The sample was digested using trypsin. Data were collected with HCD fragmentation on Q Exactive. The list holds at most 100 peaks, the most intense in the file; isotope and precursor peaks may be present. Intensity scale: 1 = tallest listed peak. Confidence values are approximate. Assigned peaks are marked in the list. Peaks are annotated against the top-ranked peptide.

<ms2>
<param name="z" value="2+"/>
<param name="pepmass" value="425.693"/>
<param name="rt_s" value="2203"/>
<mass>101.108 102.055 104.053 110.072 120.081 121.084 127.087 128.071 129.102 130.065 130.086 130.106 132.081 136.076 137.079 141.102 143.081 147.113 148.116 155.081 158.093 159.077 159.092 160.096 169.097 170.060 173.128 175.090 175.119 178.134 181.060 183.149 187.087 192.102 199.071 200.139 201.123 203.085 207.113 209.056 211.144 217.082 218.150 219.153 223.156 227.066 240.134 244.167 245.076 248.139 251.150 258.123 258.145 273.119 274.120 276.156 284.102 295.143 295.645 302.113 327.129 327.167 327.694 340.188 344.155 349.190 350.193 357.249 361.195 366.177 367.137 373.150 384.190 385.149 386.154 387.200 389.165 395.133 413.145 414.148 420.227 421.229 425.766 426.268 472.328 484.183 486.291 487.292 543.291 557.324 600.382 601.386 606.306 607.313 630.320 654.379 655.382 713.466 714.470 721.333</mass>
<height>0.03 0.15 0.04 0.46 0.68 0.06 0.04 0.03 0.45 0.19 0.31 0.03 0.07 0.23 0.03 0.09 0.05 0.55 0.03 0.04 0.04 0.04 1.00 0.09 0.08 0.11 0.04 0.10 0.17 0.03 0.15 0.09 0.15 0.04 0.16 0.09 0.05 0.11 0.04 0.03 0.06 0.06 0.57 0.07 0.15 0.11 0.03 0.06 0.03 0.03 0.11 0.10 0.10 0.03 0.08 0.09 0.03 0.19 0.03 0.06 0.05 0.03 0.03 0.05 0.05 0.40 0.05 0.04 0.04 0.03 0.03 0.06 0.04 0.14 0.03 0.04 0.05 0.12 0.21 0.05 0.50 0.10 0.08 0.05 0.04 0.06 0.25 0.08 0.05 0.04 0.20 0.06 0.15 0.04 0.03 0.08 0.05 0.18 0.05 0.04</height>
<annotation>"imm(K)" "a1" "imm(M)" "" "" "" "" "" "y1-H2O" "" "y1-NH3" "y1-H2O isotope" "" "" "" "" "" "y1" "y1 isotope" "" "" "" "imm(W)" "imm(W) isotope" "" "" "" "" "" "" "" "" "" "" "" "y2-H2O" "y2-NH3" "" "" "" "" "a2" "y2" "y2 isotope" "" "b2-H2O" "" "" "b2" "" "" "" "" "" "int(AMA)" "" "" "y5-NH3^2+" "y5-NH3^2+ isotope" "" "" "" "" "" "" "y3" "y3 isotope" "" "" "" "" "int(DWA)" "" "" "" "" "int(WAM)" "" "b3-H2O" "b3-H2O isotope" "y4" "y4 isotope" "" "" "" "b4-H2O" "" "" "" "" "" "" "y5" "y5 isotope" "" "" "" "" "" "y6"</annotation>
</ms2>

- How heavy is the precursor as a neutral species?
  849.371 Da, where the mass equals 2 times (m/z − 1.00728).

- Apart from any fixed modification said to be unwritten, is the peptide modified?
  Nope.

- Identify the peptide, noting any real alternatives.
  {"EDWAMAK": 0.99}

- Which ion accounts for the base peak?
  m/z: 159.092 | Ion: imm(W) | Description: the immonium ion of tryptophan

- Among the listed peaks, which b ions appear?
  b2.

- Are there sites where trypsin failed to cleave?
  The peptide contains none.